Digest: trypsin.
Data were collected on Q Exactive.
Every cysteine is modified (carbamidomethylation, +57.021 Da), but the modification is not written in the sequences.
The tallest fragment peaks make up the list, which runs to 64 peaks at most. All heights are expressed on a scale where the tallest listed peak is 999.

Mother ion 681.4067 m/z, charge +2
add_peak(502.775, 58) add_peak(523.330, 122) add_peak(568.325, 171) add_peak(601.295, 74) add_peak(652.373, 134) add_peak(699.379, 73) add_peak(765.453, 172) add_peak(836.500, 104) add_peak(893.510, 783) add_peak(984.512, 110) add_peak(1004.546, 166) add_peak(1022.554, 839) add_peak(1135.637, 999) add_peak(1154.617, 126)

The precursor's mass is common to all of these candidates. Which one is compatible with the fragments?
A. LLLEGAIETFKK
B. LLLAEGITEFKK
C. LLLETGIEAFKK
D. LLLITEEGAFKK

The answer is LLLEGAIETFKK, option A. Matched b and y fragment ions: 8 for A, 5 for B, 4 for C and 3 for D.

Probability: 99%
Fragment ions: y9-18^2 = 502.78, y4 = 523.33, y10^2 = 568.33, y5 = 652.37, y6 = 765.45, y7 = 836.50, y8 = 893.51, y9-18 = 1004.55, y9 = 1022.55, y10 = 1135.64